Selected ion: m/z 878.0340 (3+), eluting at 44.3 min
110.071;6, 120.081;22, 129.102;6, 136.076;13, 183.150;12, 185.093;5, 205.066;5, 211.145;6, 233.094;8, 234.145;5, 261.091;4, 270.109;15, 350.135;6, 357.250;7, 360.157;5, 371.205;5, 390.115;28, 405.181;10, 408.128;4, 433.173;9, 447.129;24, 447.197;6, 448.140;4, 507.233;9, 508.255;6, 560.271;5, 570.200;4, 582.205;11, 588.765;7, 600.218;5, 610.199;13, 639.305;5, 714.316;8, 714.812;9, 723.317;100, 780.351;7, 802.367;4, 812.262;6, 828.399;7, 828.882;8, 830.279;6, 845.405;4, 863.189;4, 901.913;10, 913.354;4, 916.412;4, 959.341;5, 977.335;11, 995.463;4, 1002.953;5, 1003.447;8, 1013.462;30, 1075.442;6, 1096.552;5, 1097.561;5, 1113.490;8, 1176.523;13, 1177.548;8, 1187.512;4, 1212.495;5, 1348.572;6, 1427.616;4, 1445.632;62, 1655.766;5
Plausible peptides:
#1 EMM(+15.99)GYSDFPIPGDYPNYMHHSK - 0.95
Modifications: oxidation on M3
Error: -2.5 ppm
Matched intensity: 76%
Backbone bonds with an ion: 15 of 21
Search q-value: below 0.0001
Residues whose order the peaks leave open: E1-M2, G4-Y5, S6-D7, P9-I10, G12-D13, S21-K22
Peaks accounted for: immonium H (110.071) | immonium F (120.081) | y1-H2O (129.102) | immonium Y (136.076) | int PI-CO (183.150) | int M(+15.99)G (205.066) | int PI (211.145) | a2 (233.094) | y2 (234.145) | b2 (261.091) | int PGD (270.109) | int SDF (350.135) | int DFP (360.157) | y3 (371.205) | b3-H2O (390.115) | b3 (408.128) | int PGDY (433.173) | y8 2+ (507.233) | y4 (508.255) | y9 2+ (588.765) | b5-H2O (610.199) | y5 (639.305) | y12-H2O 2+ (714.316) | y12-NH3 2+ (714.812) | y12 2+ (723.317) | y6 (802.367) | b7-H2O (812.262) | b7 (830.279) | y15 2+ (901.913) | y7 (916.412) | b8-H2O (959.341) | b8 (977.335) | y8-H2O (995.463) | y17 2+ (1002.953) | y17 2+ iso1 (1003.447) | y8 (1013.462) | y9 (1176.523) | y11 (1348.572) | y12-H2O (1427.616) | y12 (1445.632) | y14 (1655.766)

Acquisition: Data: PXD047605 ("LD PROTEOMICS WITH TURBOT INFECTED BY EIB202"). Organism of origin: Scophthalmus maximus. Sample conditions: material: liver lipid droplets; time: 48 hours post-injection; treatment: PBS injection (control). Proteolysis: trypsin. How were the spectra acquired? On Q Exactive HF, using HCD.